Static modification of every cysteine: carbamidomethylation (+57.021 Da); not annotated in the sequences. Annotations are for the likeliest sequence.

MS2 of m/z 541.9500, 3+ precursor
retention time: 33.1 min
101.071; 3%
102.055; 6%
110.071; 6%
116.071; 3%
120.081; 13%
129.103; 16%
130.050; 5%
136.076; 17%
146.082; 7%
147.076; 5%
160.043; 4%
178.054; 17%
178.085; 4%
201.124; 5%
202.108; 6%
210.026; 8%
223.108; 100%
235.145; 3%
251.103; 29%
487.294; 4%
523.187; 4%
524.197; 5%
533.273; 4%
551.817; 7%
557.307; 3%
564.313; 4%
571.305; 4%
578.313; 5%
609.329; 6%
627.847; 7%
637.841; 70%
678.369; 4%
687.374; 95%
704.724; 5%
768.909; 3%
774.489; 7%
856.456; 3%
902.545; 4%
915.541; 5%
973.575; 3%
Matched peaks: y_7 = 774.49 | y_8 = 902.55 | y_9 = 973.58 | y_9^2+ = 487.29 | y_10^2+ = 551.82 | y_11^2+ = 609.33 | y_12^2+ = 637.84 | y_13^2+ = 687.37 | y_14^2+ = 768.91 | b_2 = 251.10 | y_1-18 = 102.06 | y_13-18^2+ = 678.37 | a_2 = 223.11 | imm Q = 101.07 | imm Y = 136.08
Best hit: SYVGDEAQSKRGILT
Estimated confidence: firm
Modified residues: none
Theoretical neutral mass: 1622.8264 Da
Precursor mass error: +1.1 ppm
Explained intensity: 71%
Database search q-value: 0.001

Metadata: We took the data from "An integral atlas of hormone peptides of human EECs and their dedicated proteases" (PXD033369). The sample comes from Homo sapiens. The sample: genotype: wild type. Was there a digestion step? No, the peptides were measured without protease treatment. Spectra from Orbitrap Exploris 480.